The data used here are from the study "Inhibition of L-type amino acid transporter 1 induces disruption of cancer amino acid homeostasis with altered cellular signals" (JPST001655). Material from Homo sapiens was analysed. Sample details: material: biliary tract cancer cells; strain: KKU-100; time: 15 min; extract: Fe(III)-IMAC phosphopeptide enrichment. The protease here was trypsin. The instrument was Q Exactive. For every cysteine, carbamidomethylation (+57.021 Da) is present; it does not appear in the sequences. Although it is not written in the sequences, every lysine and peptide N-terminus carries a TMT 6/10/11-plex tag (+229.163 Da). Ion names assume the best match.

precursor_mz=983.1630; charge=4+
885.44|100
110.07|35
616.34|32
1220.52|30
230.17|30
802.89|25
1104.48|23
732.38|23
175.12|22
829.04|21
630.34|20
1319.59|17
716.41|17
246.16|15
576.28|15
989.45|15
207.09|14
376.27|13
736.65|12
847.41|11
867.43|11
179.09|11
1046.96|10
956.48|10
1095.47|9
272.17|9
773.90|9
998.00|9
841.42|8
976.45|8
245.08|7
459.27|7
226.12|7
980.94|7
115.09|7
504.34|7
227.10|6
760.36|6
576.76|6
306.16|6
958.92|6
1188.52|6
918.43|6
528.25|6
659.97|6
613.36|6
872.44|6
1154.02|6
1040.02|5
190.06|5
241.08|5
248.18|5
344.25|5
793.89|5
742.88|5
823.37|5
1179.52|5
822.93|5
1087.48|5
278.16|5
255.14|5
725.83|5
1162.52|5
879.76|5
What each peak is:
175.12 y1 +R
459.27 y4 +GVQ
732.38 y6 +CL
847.41 y7 +D
976.45 y8 +E
1220.52 y10 +DE
1319.59 y11 +V
630.34 b3 +RED
616.34 b6 2+ +KED
802.89 b9 2+ +EED
989.45 b12 2+ +EED
659.97 b12 3+
1046.96 b13 2+ +D
1104.48 b14 2+ +D
736.65 b14 3+
1154.02 b15 2+ +V
1087.48 y9-H2O
793.89 b9-H2O 2+
980.94 b12-NH3 2+
1095.47 b14-H2O 2+
1188.52 b16-H3PO4 2+
245.08 internal ED
110.07 immonium H
230.17 cleaved tag
Sequence: REDKEDEEDEEDDDVS[+79.9663]HVDEEDCLGVQR
Confidence: very likely, 90%
Not ruled out: none
Elemental formula: C148[13C]8H244N41[15N]2O71PS
Theoretical neutral mass: 3928.6472 Da
Share of listed intensity explained: 48%
Bond coverage: 14 of 27
Source protein: Peroxisomal membrane protein PEX14 (PEX14, O75381)
Residues: 320-347
Taxon: Homo sapiens
Observed mass: 3928.623 Da
Order taken from the database: R1-D3, K4-D6, E7-D9, E10-D12, S16-H17, D19-E20, C23-L24, G25-Q27